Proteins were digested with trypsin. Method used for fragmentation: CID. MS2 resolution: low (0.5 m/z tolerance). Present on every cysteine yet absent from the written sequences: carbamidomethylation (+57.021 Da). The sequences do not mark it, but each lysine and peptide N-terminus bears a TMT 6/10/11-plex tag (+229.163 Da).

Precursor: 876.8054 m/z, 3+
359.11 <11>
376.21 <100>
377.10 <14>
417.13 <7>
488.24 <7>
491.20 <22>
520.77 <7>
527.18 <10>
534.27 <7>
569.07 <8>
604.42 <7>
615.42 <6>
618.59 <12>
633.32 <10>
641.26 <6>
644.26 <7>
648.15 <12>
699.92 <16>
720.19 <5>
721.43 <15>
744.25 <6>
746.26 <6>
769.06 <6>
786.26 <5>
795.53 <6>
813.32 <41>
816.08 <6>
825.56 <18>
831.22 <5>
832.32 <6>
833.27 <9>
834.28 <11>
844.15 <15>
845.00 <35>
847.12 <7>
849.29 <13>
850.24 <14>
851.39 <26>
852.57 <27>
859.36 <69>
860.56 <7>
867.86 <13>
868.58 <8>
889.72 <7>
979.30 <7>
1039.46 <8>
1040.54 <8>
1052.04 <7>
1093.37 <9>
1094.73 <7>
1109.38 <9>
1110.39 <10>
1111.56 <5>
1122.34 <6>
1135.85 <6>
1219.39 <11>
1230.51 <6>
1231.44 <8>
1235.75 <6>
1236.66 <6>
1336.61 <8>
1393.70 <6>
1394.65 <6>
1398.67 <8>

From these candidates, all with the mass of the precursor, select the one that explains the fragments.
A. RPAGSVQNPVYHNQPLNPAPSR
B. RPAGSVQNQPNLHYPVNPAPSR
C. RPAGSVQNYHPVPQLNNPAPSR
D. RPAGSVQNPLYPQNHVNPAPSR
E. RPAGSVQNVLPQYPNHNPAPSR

A

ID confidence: very strong, 99%
Ion assignments: 359.11 is y3 | 527.18 is y5 | 641.26 is y6 | 851.39 is y8 | 979.30 is y9 | 1093.37 is y10 | 1230.51 is y11 | 1393.70 is y12 | 795.53 is y14++ | 852.57 is y15++ | 1039.46 is b8 | 1235.75 is b10 | 618.59 is b10++ | 1398.67 is b11 | 699.92 is b11++ | 825.56 is b13++ | 889.72 is b14++ | 833.27 is y8-H2O | 834.28 is y8-NH3 | 1236.66 is b10 isotope | 1394.65 is y12 isotope